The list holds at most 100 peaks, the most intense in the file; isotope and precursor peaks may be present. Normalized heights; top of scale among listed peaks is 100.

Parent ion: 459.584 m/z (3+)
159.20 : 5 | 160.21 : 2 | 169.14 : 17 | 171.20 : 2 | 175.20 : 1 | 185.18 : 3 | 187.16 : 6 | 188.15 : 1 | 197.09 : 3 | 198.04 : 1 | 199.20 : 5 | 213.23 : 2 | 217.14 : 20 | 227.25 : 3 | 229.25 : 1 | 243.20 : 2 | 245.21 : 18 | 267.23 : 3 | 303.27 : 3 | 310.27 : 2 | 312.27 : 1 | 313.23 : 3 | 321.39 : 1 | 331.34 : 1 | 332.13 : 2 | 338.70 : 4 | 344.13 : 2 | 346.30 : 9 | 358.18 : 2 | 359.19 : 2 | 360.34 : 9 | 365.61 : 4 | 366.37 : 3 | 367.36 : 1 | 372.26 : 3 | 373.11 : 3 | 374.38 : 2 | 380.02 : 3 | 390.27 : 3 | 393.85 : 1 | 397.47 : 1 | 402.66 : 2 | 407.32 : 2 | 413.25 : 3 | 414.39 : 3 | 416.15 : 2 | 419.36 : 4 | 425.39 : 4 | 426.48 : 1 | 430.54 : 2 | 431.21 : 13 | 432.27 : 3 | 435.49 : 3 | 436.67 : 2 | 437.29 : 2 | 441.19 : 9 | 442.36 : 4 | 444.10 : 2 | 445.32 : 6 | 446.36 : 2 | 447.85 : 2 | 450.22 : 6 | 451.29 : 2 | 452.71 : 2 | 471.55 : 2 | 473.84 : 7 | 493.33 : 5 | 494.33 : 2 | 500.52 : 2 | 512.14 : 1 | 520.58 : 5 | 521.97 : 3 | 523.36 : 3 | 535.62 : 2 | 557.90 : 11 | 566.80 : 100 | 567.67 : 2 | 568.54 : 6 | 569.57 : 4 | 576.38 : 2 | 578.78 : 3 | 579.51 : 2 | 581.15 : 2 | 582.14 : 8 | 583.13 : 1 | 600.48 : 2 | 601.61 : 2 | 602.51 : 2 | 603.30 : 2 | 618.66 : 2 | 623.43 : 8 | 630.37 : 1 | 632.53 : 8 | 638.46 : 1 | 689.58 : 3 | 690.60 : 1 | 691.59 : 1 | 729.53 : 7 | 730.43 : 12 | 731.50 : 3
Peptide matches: {"TSGGAGGLGSLR[Methyl]SSR": "80%"}
Peaks accounted for:
632.53 → y5
360.34 → y6^2
566.80 → y12^2
303.27 → b4
431.21 → b6
432.27 → b6 iso1

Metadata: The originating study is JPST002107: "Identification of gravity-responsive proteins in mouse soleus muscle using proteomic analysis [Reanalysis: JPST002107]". Species sampled: Mus musculus. Recorded for this sample: strain: C57BL/6J; material: soleus muscle; treatment: spaceflight. Proteins were digested with trypsin. Which instrument? LTQ Orbitrap Elite. The fragment scans are low resolution (about ±0.5 m/z).